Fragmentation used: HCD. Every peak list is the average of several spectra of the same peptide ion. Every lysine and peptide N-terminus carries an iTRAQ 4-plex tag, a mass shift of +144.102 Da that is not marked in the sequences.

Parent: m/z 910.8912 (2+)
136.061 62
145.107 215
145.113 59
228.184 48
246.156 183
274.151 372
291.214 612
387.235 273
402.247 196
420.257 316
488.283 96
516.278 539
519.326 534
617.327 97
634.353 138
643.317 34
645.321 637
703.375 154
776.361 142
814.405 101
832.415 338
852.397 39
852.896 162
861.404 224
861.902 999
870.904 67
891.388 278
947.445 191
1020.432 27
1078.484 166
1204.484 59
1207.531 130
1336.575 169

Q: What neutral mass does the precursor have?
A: The neutral mass is 1819.768 Da, from (m/z − 1.00728) × 2.

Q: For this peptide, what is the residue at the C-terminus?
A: K, that is, lysine.

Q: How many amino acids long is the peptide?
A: The peptide is 12 residues long.

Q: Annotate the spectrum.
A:
- y1 +K, 291.214
- y2 +E, 420.257
- y3 +V, 519.326
- y4 +D, 634.353
- b1 +E, 274.151
- b2 +L, 387.235
- b3 +E, 516.278
- b4 +E, 645.321
- b5 +M, 776.361
- b6 +D, 891.388
- b7 +E, 1020.432
- y2-H2O, 402.247
- y4-NH3, 617.327
- y5-H3PO4, 703.375
- y6-H3PO4, 832.415
- y7-H3PO4, 947.445
- y8-H3PO4, 1078.484
- y9-H3PO4, 1207.531
- y10-H3PO4, 1336.575
- b9-H3PO4, 1204.484
- a1, 246.156
- a3, 488.283
- precursor-H3PO4(2+), 861.902
- whole tag, 145.107

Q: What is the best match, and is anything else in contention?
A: ELEEMDES[Phospho]DVEK (confidence 99%)

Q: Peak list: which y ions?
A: y1, y2, y3 and y4.

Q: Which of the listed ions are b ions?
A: b1, b2, b3, b4, b5, b6 and b7.

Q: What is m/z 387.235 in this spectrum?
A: At m/z 387.235: b2, corresponding to the first 2 residues (EL), charge 1+.